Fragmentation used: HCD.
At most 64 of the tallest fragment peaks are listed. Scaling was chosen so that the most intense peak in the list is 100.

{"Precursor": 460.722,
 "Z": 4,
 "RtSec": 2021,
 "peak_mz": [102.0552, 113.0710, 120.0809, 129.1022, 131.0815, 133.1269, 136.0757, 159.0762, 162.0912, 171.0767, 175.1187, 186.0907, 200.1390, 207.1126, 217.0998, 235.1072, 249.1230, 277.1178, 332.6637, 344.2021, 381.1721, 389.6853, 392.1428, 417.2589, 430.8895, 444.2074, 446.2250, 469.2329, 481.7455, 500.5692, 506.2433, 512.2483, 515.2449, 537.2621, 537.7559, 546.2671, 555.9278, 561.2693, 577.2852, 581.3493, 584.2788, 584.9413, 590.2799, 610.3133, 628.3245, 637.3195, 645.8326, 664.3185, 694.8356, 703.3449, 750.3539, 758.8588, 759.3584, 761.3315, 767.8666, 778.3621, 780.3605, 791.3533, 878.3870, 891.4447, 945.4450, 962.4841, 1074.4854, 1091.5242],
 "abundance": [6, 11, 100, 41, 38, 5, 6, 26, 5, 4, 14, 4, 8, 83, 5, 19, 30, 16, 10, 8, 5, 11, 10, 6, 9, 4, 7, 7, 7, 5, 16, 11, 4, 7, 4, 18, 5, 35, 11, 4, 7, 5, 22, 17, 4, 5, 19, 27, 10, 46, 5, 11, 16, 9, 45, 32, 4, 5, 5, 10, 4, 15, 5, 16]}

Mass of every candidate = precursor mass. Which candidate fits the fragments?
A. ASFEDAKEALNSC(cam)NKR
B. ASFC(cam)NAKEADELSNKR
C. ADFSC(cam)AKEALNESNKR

A, namely ASFEDAKEALNSC(cam)NKR.

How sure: secure, 99%
Fragment matches: immonium F 120.0809; internal SF-CO 207.1126; y12²⁺ 703.3449; y13²⁺ 767.8666; a2 131.0815; y14³⁺ 561.2693; y6 778.3621; internal FE-CO 249.1230; y5 664.3185; b2 159.0762; y15³⁺ 590.2799; internal SF 235.1072; y11²⁺ 645.8326; y9²⁺ 546.2671; y10²⁺ 610.3133; y13-NH3²⁺ 759.3584; y9 1091.5242; internal FE 277.1178; y8 962.4841; y1 175.1187; y13³⁺ 512.2483; y4 577.2852; y13-H2O²⁺ 758.8588; y6²⁺ 389.6853; y5²⁺ 332.6637; y7 891.4447; y12-NH3²⁺ 694.8356; internal FED 392.1428; y11³⁺ 430.8895; y6-NH3 761.3315; internal AK 200.1390; y8²⁺ 481.7455; y7²⁺ 446.2250; y9-H2O²⁺ 537.2621; y12³⁺ 469.2329; y3 417.2589; immonium E 102.0552; y11-NH3²⁺ 637.3195; b15³⁺ 555.9278; b8 878.3870; y6-NH3²⁺ 381.1721; y9-NH3²⁺ 537.7559; internal EDAK 444.2074